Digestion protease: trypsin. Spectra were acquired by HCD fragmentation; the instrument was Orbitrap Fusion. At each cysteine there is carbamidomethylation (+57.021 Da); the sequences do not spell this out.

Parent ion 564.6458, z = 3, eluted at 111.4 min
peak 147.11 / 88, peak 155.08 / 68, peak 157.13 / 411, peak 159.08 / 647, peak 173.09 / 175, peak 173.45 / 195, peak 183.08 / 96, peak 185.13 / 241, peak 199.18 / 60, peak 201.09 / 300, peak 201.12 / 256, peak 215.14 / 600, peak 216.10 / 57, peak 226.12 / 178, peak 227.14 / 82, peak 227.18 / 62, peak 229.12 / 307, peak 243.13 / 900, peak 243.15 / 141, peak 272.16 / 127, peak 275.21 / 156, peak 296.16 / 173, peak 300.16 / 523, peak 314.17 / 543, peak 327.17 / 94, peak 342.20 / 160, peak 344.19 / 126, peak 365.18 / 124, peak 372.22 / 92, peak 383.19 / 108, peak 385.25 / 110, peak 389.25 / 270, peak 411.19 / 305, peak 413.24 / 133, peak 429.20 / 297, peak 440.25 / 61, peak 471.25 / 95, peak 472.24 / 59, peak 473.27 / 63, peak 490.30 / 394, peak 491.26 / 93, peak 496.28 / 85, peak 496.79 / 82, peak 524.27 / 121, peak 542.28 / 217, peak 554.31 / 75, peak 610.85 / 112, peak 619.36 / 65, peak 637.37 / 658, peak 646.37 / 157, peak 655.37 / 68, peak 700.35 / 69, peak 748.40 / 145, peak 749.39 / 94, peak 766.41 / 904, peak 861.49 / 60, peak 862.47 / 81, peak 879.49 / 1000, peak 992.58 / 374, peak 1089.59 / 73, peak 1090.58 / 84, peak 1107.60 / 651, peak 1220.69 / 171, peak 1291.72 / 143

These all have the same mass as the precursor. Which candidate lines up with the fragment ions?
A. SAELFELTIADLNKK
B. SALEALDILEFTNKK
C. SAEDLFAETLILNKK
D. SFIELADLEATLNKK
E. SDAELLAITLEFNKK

B, which is SALEALDILEFTNKK. For the b and y ions, the match counts are 6 for A, 20 for B, 4 for C, 3 for D and 8 for E.

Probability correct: 99%
Ions assigned:
y1	147.11
int(AL-CO)	157.13
b2	159.08
int(EA-CO)	173.09
int(EA-H2O)	183.08
int(AL)	185.13
int(IL-CO)	199.18
int(EA)	201.09
int(LD-CO)	201.12
int(LE-CO)	215.14
int(TN)	216.10
int(IL)	227.18
int(LD)	229.12
int(LE)	243.13
int(NK)	243.15
b3	272.16
y2	275.21
int(ALE-H2O)	296.16
int(ALD)	300.16
int(ALE)	314.17
int(LDI)	342.20
int(TNK)	344.19
y3-NH3	372.22
b4-H2O	383.19
y3	389.25
int(ALDI)	413.24
int(EALD)	429.20
y7++	440.25
int(DILE)	471.25
b5	472.24
y4-NH3	473.27
y4	490.30
y8++	496.79
y9++	554.31
y10++	610.85
y5-H2O	619.36
y5	637.37
y11++	646.37
b7	700.35
y6-H2O	748.40
y6	766.41
y7-H2O	861.49
y7-NH3	862.47
y7	879.49
y8	992.58
y9-H2O	1089.59
y9-NH3	1090.58
y9	1107.60
y10	1220.69
y11	1291.72